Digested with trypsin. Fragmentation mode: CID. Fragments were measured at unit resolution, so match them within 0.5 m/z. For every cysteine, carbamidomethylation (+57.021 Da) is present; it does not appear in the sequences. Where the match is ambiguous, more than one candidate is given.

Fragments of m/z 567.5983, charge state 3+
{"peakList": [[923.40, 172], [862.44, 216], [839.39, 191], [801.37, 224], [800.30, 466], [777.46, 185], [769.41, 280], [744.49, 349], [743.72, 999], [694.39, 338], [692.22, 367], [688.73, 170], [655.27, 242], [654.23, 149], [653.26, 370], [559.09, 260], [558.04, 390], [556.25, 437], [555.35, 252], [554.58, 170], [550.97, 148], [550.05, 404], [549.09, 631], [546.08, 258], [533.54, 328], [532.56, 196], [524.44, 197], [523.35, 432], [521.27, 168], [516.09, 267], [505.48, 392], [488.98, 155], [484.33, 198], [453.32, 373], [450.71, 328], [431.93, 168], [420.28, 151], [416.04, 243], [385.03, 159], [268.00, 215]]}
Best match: SHIFAVNMFDDFEK with an M+1 precursor [fairly confident]
Mods: none; Elemental formula: C78H110N18O23S; Backbone bonds with an ion: 6 of 13; Measured neutral mass: 1699.773 Da (M+1 peak)
Fragment ions: y5 at 653.26 | y6 at 800.30 | y8++ at 523.35 | b5 at 556.25 | b6 at 655.27 | b7 at 769.41 | b7++ at 385.03 | b8++ at 450.71 | b13++ at 777.46 | y4-NH3 at 521.27 | y5 13C at 654.23 | y6 13C at 801.37